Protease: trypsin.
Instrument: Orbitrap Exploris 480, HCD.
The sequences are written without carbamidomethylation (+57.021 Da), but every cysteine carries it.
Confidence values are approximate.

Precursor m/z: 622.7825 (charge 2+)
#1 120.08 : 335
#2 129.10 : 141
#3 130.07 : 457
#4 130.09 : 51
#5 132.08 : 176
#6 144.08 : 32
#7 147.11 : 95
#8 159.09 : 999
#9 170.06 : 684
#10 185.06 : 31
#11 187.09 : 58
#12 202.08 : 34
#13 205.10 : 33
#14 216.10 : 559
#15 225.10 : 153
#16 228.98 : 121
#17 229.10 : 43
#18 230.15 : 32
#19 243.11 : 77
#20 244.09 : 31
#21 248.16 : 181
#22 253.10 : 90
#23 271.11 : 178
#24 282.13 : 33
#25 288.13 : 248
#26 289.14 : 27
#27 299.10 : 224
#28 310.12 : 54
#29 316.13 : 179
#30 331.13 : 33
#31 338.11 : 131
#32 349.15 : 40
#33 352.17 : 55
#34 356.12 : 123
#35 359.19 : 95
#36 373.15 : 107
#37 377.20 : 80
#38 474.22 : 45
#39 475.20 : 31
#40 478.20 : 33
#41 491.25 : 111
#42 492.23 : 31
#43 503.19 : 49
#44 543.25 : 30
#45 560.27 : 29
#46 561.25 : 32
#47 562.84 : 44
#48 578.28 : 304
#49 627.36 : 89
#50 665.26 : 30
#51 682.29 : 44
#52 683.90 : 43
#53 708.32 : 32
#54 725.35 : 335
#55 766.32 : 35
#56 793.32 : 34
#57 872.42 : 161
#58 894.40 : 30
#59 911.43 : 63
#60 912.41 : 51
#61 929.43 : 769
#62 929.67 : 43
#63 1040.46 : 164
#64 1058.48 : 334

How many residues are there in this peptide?
Residues: 10.

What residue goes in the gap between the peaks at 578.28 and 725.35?
Measured gap 147.07 versus residue mass 147.07: a match to phenylalanine (F).

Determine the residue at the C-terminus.
Lysine (K)

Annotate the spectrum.
159.09 is immonium W, 929.43 is y8, 725.35 is y6, 120.08 is immonium F, 1058.48 is y9, 578.28 is y5, 288.13 is a2, 248.16 is y2, 316.13 is b2, 1040.46 is y9-H2O, 872.42 is y7, 129.10 is y1-H2O, 491.25 is y4, 373.15 is b3, 359.19 is y3-H2O, 147.11 is y1, 377.20 is y3, 911.43 is y8-H2O, 352.17 is internal GFF, 912.41 is y8-NH3, 130.09 is y1-NH3, 474.22 is y4-NH3, 349.15 is internal FSN, 202.08 is internal SN, 478.20 is internal FSNE, 205.10 is internal GF, 230.15 is y2-H2O, 708.32 is y6-NH3, 561.25 is y5-NH3, 244.09 is internal NE, 560.27 is y5-H2O

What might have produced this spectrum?
WEGFFSNETK
Conf.: very high, 99%

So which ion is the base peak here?
The ion immonium W gives the peak at m/z 159.09; it corresponds to the immonium ion of tryptophan.

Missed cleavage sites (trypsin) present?
Missed sites: 0.